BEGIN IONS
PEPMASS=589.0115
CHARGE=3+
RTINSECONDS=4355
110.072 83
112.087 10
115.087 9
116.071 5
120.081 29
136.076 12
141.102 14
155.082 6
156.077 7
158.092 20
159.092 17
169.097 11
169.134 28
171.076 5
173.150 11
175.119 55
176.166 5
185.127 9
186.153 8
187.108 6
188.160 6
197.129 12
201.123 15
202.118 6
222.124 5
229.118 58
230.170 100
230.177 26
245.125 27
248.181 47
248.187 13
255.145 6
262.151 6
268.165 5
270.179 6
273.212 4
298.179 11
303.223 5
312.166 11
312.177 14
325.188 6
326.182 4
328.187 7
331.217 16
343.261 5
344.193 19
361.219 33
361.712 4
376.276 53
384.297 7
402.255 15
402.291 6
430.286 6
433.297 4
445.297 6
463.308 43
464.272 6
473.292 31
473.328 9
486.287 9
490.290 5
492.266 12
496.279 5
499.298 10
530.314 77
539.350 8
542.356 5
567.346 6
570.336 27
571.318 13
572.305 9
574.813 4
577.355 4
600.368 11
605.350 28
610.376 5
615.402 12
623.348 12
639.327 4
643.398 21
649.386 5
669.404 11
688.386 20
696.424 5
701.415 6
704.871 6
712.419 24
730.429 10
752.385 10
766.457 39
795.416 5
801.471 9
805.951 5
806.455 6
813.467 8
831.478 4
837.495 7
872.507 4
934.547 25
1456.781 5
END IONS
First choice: [TMT6plex]-TAAGISTPAPVAGLGPR, probability 99%
Molecular formula: C75[13C]4H134N21[15N]O23 | Monoisotopic mass: 1764.0097 Da | Precursor error: +1.7 ppm | Explained intensity: 37% | Bond coverage: 13 of 16 | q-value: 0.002 | Source protein: Protein FAM8A1 (FAM8A1, Q9UBU6) | Residues: 189-205 | Measured neutral mass: 1764.013 Da
Ions assigned:
  112.087 imm. R-NH3
  158.092 y1-NH3
  175.119 y1
  230.170 tag ion
  255.145 y2-NH3
  268.165 internal APV
  303.223 a1
  312.166 y3-NH3
  325.188 internal PVAG
  331.217 b1
  402.255 b2
  445.297 a3
  473.292 b3
  499.298 y5
  530.314 b4
  570.336 y6
  615.402 a5
  643.398 b5
  669.404 y7
  712.419 b6-H2O
  730.429 b6
  766.457 y8
  813.467 b7-H2O
  831.478 b7
  837.495 y9
  934.547 y10

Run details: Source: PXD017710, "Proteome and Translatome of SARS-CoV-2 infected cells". Sample organism: Homo sapiens. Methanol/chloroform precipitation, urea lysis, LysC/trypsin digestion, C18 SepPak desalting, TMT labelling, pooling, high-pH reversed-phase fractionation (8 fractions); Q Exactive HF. Sample conditions: run type: fraction series; material: cells; fraction: 6. Proteolytic enzyme: trypsin. Fragmentation by HCD; spectra measured on Q Exactive HF.